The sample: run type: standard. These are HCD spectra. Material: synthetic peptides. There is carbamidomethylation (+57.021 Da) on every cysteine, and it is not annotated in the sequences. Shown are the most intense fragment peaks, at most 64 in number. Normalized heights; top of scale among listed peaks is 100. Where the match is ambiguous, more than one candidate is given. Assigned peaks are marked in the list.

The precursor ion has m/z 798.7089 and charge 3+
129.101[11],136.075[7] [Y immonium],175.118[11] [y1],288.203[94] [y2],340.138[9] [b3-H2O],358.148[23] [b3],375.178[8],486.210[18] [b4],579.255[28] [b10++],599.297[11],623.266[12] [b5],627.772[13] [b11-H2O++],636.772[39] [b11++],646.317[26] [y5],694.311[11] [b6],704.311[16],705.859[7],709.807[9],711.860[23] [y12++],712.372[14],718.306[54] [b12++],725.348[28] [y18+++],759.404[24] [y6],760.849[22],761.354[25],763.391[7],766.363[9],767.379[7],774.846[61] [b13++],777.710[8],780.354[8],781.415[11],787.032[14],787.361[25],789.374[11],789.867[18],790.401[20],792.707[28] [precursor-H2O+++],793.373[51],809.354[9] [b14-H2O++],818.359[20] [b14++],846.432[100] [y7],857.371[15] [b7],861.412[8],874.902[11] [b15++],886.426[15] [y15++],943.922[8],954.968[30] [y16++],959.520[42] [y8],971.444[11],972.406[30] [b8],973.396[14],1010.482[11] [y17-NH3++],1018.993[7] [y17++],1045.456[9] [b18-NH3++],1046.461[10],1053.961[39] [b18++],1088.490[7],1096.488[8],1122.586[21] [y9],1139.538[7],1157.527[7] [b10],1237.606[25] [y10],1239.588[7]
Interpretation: GYHQHAYDGKDYISLNEDLR, probability 0.99
PTMs: none
Chemical formula: C105H152N30O35
Monoisotopic mass: 2393.1036 Da
Precursor mass error: +0.5 ppm
Stretches of unproven order: G1-Y2, G9-K10, N16-D18